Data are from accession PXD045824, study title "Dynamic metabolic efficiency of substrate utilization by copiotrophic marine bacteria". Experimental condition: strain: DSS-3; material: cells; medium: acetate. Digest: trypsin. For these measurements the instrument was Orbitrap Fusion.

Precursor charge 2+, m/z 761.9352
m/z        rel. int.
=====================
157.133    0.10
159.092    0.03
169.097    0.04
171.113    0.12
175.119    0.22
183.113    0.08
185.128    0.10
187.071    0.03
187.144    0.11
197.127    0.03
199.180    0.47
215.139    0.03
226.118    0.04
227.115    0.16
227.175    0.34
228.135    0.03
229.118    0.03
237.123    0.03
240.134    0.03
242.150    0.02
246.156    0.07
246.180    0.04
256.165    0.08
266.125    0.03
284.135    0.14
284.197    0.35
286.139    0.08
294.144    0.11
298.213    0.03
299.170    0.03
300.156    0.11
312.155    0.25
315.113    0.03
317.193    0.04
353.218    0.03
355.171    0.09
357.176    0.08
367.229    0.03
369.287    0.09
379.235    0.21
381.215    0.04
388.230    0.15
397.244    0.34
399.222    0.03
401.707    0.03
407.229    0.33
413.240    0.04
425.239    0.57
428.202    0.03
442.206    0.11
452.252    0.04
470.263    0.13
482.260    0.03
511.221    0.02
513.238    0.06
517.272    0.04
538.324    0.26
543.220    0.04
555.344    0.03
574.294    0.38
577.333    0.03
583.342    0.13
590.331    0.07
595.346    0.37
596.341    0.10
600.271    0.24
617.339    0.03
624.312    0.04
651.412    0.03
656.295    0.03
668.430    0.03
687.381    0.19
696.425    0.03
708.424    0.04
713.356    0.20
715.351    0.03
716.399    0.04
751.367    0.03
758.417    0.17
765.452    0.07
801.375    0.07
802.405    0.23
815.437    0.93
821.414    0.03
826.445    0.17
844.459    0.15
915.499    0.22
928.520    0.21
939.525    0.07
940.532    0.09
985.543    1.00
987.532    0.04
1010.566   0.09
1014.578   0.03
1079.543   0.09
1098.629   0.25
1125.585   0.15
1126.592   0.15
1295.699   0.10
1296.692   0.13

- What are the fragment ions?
  175.119,y1 +R
246.156,y2 +A
317.193,y3 +A
388.230,y4 +A
517.272,y5 +E
574.294,y6 +G
687.381,y7 +L
758.417,y8 +A
815.437,y9 +G
928.520,y10 +L
985.543,y11 +G
1098.629,y12 +L
312.155,b3 +(pyro)-QVT
425.239,b4 +I
538.324,b5 +L
595.346,b6 +G
708.424,b7 +L
765.452,b8 +G
399.222,y9-18(2+)
294.144,b3-18
407.229,b4-18
577.333,b6-18
183.113,a2
397.244,a4
171.113,int. LG
187.071,int. GE
187.144,int. TI-28
197.127,int. TI-18
199.180,int. IL-28
215.139,int. TI
227.175,int. IL
228.135,int. GLG
242.150,int. LGA
284.197,int. ILG
299.170,int. GLGA
300.156,int. LGE

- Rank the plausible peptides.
  #1 (pyro)-QVTILGLGALGEAAAR	confident, 99%
Probable co-eluting peptide: ALALAC(cam)DVADAAQVAGAVNAAVSR, 3+, precursor 762.06. Ions: b2 185.128, b3 256.165, y6 617.339, y9 844.459, y10 915.499